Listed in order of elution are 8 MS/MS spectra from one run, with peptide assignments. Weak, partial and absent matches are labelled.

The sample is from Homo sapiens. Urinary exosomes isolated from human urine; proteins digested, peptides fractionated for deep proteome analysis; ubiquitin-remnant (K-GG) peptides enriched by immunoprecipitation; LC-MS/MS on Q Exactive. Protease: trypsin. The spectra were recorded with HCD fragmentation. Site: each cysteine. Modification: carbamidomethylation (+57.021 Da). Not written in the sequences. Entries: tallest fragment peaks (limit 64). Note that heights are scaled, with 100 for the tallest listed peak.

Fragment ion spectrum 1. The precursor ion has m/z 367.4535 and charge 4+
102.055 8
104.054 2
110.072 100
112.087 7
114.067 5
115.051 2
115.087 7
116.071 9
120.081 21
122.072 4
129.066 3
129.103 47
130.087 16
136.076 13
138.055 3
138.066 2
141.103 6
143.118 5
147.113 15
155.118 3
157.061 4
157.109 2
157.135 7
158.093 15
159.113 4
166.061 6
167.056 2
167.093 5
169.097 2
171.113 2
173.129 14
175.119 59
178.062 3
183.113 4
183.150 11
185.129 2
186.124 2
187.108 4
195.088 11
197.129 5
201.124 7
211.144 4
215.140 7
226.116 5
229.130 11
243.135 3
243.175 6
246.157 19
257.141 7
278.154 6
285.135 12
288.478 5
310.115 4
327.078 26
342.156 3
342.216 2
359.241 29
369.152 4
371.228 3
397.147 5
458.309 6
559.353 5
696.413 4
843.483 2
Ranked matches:
* KVSDGHFHTVIAR - almost certain
Formula: C65H103N21O18
Monoisotopic mass: 1465.7790 Da
Bonds covered: 7 of 12
Taxon: Homo sapiens
Observed mass: 1465.785 Da
Fragment ions:
175.12: y1 +R
246.16: y2 +A
359.24: y3 +I
458.31: y4 +V
559.35: y5 +T
696.41: y6 +H
843.48: y7 +F
157.11: y1-H2O
158.09: y1-NH3
229.13: y2-NH3
342.22: y3-NH3
211.14: b2-NH3
157.14: internal IA-CO
159.11: internal VS-CO
167.09: internal GH-CO
169.10: internal VS-H2O
173.13: internal TV-CO
183.11: internal TV-H2O
185.13: internal IA
187.11: internal VS
195.09: internal GH
201.12: internal TV
257.14: internal HF-CO
285.14: internal HF
310.12: internal DGH
342.16: internal GHF
397.15: internal SDGH
110.07: immonium H
112.09: immonium R-NH3
120.08: immonium F

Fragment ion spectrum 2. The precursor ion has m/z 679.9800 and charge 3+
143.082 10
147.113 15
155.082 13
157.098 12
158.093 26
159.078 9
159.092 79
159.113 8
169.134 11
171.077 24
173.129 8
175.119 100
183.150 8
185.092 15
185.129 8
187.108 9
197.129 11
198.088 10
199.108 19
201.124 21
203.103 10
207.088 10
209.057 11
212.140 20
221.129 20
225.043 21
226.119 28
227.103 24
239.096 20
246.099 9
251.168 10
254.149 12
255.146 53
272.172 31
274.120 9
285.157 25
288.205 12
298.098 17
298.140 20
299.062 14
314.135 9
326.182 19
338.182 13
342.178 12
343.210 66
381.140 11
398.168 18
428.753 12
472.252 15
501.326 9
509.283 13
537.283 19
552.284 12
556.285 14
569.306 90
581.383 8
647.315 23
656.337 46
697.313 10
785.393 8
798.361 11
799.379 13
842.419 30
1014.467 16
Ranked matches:
* GAASLHCTPQGDWSPEAPR as its M+1 isotope - highly likely
Formula: C86H129N27O29S
Monoisotopic mass: 2035.9170 Da
Bonds covered: 11 of 18
Taxon: Homo sapiens
Observed mass: 2036.918 Da (M+1 peak)
Fragment ions:
175.12: y1 +R
272.17: y2 +P
343.21: y3 +A
472.25: y4 +E
569.31: y5 +P
285.16: y5++
656.34: y6 +S
842.42: y7 +W
1014.47: y9 +GD
537.28: b6
697.31: b7 +C
798.36: b8 +T
158.09: y1-NH3
255.15: y2-NH3
326.18: y3-NH3
552.28: y5-NH3
509.28: a6
143.08: internal AA
157.10: internal SP-CO
159.08: internal AS
173.13: internal SL-CO
185.09: internal SP
199.11: internal TP
201.12: internal SL
226.12: internal PQ
227.10: internal PE
274.12: internal WS
298.10: internal HC
298.14: internal PEA
314.14: internal SPE
338.18: internal SLH
398.17: internal PQGD
159.09: immonium W

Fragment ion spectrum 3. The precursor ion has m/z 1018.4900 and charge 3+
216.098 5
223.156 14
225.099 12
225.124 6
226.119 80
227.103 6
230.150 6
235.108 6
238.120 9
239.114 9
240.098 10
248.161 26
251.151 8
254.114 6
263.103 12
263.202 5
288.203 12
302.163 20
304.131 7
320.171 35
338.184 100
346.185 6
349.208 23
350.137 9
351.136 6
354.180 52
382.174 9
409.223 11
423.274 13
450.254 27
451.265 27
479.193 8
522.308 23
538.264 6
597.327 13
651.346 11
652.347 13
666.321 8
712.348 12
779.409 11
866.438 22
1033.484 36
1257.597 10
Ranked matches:
* ISHIAEQSPSAGSSSNPQQISSFDFTTTK as its M+1 isotope - highly likely
Formula: C130H202N36O49
Monoisotopic mass: 3051.4421 Da
Bonds covered: 12 of 28
Taxon: Homo sapiens
Observed mass: 3052.448 Da (M+1 peak)
Fragment ions:
248.16: y2 +TK
349.21: y3 +T
450.25: y4 +T
597.33: y5 +F
712.35: y6 +D
1033.48: y9 +SSF
338.18: b3 +ISH
451.27: b4 +I
522.31: b5 +A
651.35: b6 +E
779.41: b7 +Q
866.44: b8 +S
230.15: y2-H2O
1257.60: y11-NH3
320.17: b3-H2O
423.27: a4
216.10: internal QS
223.16: internal HI-CO
225.10: internal SH
226.12: internal PQ
235.11: internal SF
251.15: internal HI
263.10: internal FD
350.14: internal SFD
354.18: internal PQQ
409.22: internal SHIA
652.35: b6 isotope

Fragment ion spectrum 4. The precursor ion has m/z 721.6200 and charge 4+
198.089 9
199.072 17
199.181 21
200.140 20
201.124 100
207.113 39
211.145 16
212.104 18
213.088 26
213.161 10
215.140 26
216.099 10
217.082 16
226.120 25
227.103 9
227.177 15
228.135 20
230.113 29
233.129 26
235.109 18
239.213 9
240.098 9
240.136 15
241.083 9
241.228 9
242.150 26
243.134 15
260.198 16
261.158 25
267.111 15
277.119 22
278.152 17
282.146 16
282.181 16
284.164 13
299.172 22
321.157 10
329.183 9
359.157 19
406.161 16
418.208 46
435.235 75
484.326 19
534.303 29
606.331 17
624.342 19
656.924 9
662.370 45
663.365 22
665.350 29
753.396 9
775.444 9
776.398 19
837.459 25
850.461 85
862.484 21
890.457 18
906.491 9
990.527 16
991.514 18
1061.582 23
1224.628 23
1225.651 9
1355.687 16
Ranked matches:
* TVVSLTQEQKFEHMYAQSLQVPYR as its M+1 isotope - highly likely
Formula: C129H200N34O39S
Monoisotopic mass: 2881.4433 Da
Bonds covered: 10 of 23
Taxon: Homo sapiens
Observed mass: 2882.451 Da (M+1 peak)
Fragment ions:
435.24: y3 +PYR
534.30: y4 +V
662.37: y5 +Q
775.44: y6 +L
862.48: y7 +S
990.53: y8 +Q
1061.58: y9 +A
1224.63: y10 +Y
1355.69: y11 +M
201.12: b2 +TV
321.16: y2-NH3
418.21: y3-NH3
282.18: b3-H2O
329.18: internal QSL
359.16: internal TQE

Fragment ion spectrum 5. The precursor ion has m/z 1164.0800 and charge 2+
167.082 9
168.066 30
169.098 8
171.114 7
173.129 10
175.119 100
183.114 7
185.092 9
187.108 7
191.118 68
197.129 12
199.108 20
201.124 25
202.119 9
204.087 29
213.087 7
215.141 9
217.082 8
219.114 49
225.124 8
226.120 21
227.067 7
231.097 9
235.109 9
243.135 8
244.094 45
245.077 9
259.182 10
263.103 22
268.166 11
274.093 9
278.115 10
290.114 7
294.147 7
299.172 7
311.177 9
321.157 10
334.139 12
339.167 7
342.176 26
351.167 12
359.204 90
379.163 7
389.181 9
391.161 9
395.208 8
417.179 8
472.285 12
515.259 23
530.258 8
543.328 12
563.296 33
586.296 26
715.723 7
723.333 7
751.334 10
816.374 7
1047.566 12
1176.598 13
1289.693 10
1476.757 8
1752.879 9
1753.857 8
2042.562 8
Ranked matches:
* AFDQIGGYGQLEAAYAQAIPSR as its M+1 isotope - highly likely
Formula: C104H156N28O33
Monoisotopic mass: 2325.1390 Da
Bonds covered: 9 of 21
Taxon: Homo sapiens
Observed mass: 2326.145 Da (M+1 peak)
Fragment ions:
175.12: y1 +R
359.20: y3 +PS
472.29: y4 +I
543.33: y5 +A
1047.57: y10
1176.60: y11 +E
1289.69: y12 +L
219.11: b2 +AF
334.14: b3 +D
342.18: y3-NH3
191.12: a2
278.12: internal GGY
299.17: internal QIG
391.16: internal FDQ

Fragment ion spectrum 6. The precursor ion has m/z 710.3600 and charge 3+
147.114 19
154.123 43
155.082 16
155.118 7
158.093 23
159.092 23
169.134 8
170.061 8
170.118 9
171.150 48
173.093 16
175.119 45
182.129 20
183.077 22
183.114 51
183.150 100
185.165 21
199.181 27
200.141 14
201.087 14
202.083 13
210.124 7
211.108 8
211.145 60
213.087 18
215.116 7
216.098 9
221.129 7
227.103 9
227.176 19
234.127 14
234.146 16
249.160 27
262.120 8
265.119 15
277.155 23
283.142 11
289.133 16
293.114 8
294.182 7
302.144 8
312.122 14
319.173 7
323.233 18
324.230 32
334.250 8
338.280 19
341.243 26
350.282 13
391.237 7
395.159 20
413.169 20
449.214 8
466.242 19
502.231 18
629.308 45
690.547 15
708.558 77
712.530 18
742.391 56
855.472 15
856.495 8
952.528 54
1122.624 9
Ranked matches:
* EAETFN[+0.9840]SQVGLPILYFSGR - about even
* EAETFNSQ[+0.9840]VGLPILYFSGR - about even
Taxon: Homo sapiens
Observed mass: 2128.058 Da
Fragment ions for the leading candidate:
175.12: y1 +R
319.17: y3 +SG
466.24: y4 +F
629.31: y5 +Y
742.39: y6 +L
855.47: y7 +I
952.53: y8 +P
1122.62: y10 +GL
201.09: b2 +EA
158.09: y1-NH3
215.12: y2-NH3
302.14: y3-NH3
449.21: y4-NH3
183.08: b2-H2O
312.12: b3-H2O
413.17: b4-H2O
173.09: a2
324.23: internal LPI

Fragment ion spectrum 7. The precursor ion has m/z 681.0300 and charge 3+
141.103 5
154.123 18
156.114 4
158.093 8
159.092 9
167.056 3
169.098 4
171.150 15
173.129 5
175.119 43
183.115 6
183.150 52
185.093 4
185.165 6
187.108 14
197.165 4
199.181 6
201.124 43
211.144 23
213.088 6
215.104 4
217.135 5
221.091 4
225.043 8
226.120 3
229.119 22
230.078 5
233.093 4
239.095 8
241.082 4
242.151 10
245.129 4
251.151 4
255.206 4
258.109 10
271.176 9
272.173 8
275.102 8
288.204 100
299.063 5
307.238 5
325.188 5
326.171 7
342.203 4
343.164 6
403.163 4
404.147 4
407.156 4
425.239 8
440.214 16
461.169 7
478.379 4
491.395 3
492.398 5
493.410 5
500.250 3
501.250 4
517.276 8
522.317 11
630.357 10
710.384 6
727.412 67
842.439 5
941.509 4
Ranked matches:
* DLLQEYGAPIVDPINDIR - almost certain
Formula: C91H145N23O30
Monoisotopic mass: 2040.0528 Da
Bonds covered: 9 of 17
Taxon: Homo sapiens
Observed mass: 2040.068 Da
Fragment ions:
175.12: y1 +R
288.20: y2 +I
517.28: y4 +ND
630.36: y5 +I
727.41: y6 +P
842.44: y7 +D
941.51: y8 +V
229.12: b2 +DL
342.20: b3 +L
158.09: y1-NH3
271.18: y2-NH3
500.25: y4-NH3
710.38: y6-NH3
201.12: a2
141.10: internal AP-CO
169.10: internal AP
183.15: internal PI-CO
185.09: internal DP-CO
187.11: internal VD-CO
211.14: internal PI
213.09: internal DP
215.10: internal VD
221.09: internal YG
226.12: internal GAP
230.08: internal ND
242.15: internal LQ
258.11: internal QE
325.19: internal PIN
326.17: internal DPI
343.16: internal IND
425.24: internal PIVD
440.21: internal DPIN

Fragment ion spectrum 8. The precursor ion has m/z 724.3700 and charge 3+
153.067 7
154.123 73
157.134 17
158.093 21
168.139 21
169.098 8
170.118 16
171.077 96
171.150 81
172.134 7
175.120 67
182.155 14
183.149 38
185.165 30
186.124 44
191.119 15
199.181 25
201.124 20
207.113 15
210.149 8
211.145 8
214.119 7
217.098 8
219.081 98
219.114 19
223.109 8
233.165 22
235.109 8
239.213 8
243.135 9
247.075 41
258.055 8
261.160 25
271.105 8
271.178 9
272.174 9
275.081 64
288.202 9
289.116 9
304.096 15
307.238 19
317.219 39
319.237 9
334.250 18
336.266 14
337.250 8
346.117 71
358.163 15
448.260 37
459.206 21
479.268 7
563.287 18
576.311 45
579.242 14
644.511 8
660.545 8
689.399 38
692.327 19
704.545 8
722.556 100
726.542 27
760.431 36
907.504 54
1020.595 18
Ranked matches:
* NCAISTENFLIFALSNSLR as its M+1 isotope - about even
* NCAISTEN[+0.9840]FLIFALSNSLR - about even
Taxon: Homo sapiens
Observed mass: 2170.088 Da (M+1 peak)
Fragment ions for the leading candidate:
175.12: y1 +R
288.20: y2 +L
576.31: y5 +SNS
689.40: y6 +L
760.43: y7 +A
907.50: y8 +F
1020.60: y9 +I
275.08: b2 +NC
346.12: b3 +A
459.21: b4 +I
158.09: y1-NH3
271.18: y2-NH3
258.06: b2-NH3
271.11: internal SNS-H2O
289.12: internal SNS